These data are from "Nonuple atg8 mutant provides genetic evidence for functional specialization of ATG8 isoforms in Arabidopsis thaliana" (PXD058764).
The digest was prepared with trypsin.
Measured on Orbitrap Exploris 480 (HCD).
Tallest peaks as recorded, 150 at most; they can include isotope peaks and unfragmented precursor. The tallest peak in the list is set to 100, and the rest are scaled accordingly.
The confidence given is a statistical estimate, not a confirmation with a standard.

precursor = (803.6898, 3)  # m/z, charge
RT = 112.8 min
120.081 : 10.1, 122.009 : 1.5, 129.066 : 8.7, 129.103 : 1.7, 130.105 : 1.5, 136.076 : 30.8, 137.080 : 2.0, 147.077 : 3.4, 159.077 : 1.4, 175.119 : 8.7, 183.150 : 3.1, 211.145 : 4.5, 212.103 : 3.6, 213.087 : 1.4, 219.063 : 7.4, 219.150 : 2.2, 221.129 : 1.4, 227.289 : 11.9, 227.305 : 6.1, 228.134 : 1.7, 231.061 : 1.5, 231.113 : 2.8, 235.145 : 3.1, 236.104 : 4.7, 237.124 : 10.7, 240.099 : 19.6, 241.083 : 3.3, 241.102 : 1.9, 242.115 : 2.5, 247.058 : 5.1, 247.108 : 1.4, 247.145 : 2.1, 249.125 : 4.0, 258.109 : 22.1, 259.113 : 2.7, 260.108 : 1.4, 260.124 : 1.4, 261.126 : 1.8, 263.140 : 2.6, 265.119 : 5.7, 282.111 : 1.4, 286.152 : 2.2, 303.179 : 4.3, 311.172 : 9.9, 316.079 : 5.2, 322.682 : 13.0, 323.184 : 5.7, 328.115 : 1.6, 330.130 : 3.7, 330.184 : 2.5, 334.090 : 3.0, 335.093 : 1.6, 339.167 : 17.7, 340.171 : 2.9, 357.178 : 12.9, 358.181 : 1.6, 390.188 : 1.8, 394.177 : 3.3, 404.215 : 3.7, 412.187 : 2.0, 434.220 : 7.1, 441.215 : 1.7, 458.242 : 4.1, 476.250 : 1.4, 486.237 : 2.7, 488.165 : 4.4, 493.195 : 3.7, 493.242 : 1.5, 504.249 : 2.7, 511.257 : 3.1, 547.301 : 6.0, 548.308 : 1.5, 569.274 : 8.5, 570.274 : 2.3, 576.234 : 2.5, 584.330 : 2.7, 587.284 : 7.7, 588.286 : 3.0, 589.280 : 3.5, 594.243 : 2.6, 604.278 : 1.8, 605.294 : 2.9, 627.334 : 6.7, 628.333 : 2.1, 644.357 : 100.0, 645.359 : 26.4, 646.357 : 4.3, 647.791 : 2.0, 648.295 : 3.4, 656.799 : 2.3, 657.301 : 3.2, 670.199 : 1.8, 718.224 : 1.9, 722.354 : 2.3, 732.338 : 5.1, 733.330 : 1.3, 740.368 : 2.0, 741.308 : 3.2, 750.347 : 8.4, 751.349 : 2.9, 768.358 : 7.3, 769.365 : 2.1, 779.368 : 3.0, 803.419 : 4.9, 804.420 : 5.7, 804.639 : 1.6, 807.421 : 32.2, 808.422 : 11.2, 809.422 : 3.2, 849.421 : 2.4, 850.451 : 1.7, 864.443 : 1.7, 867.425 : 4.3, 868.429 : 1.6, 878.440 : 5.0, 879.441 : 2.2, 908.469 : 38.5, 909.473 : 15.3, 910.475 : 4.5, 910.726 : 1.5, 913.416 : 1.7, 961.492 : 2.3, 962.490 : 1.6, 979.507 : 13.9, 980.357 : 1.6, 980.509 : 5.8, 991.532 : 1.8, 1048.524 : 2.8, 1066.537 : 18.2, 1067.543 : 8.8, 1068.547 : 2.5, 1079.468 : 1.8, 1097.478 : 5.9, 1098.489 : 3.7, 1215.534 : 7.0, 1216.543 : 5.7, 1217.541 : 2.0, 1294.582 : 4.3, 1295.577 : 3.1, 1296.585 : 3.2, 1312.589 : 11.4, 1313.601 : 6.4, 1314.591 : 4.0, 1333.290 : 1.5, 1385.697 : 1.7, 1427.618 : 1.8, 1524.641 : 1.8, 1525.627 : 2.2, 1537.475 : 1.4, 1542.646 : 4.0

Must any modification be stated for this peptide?
Yep: methylthio (MMTS) blocking on C11.

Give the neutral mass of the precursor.
It is 2408.048 Da, since (m/z − 1.00728) × 3 gives that value.

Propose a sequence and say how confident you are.
  EQVFTYVDDPC(+45.99)SATYPLMQR [high]

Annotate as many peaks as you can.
[(644.357, "y5"), (908.469, "y7"), (807.421, "y6"), (136.076, "immonium Y"), (645.359, "y5 M+1"), (258.109, "b2"), (240.099, "b2-H2O"), (1066.537, "y9"), (339.167, "b3-H2O"), (909.473, "y7 M+1"), (979.507, "y8"), (322.682, "y5²⁺"), (357.178, "b3"), (1312.589, "y11"), (808.422, "y6 M+1"), (237.124, "int(TY-CO)"), (120.081, "immonium F"), (1067.543, "y9 M+1"), (175.119, "y1"), (750.347, "b6-H2O"), (587.284, "b5-H2O"), (219.063, "int(PC(+45.99)-CO)"), (768.358, "b6"), (434.220, "y3"), (1215.534, "y10"), (627.334, "y5-NH3"), (1313.601, "y11 M+1"), (547.301, "y4"), (1097.478, "b9"), (980.509, "y8 M+1"), (323.184, "y5²⁺ M+1"), (1216.543, "y10 M+1"), (265.119, "int(TY)"), (316.079, "int(PC(+45.99)S-H2O)"), (247.058, "int(PC(+45.99))"), (211.145, "int(PL)"), (910.475, "y7 M+2"), (1294.582, "y11-H2O"), (303.179, "y2"), (646.357, "y5 M+2"), (867.425, "b7"), (1542.646, "y13"), (249.125, "int(FT)"), (404.215, "y6²⁺"), (493.195, "int(YVDD)"), (1098.489, "b9 M+1"), (330.130, "int(VDD)"), (394.177, "int(FTY-H2O)"), (241.083, "b2-NH3"), (657.301, "y11²⁺ M+1"), (1296.585, "y11-H2O M+2"), (809.422, "y6 M+2"), (183.150, "int(PL-CO)"), (1295.577, "y11-H2O M+1"), (235.145, "int(YV-CO)"), (511.257, "int(VFTY)"), (334.090, "int(PC(+45.99)S)"), (588.286, "b5-H2O M+1"), (605.294, "b5"), (751.349, "b6-H2O M+1"), (340.171, "b3-H2O M+1"), (1048.524, "y9-H2O"), (231.113, "int(FT-H2O)"), (259.113, "b2 M+1"), (486.237, "b4-H2O"), (504.249, "b4"), (263.140, "int(YV)"), (242.115, "int(SAT-H2O)"), (1068.547, "y9 M+2"), (849.421, "b7-H2O"), (961.492, "y8-H2O"), (656.799, "y11²⁺"), (219.150, "int(VF-CO)"), (286.152, "y2-NH3"), (1525.627, "y13-NH3"), (769.365, "b6 M+1"), (247.145, "int(VF)"), (628.333, "y5-NH3 M+1"), (137.080, "immonium Y M+1"), (412.187, "int(FTY)"), (740.368, "a6"), (647.791, "y11-H2O²⁺"), (1217.541, "y10 M+2"), (241.102, "b2-H2O M+1"), (1524.641, "y13-H2O"), (1427.618, "y12"), (1079.468, "b9-H2O"), (261.126, "int(YP)"), (228.134, "int(QV)"), (962.490, "y8-H2O M+1"), (328.115, "int(DDP)"), (868.429, "b7 M+1"), (358.181, "b3 M+1"), (548.308, "y4 M+1"), (231.061, "int(DD)"), (221.129, "int(FT-CO)"), (260.108, "int(MQ)"), (476.250, "a4"), (159.077, "int(SA)"), (247.108, "int(TY-H2O)"), (260.124, "int(SAT)"), (213.087, "int(DP)")]

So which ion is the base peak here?
m/z 644.357 = y5; the last 5 residues (PLMQR), charge 1+.

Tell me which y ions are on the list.
y1, y2, y3, y4, y5, y6, y7, y8, y9, y10, y11, y12 and y13.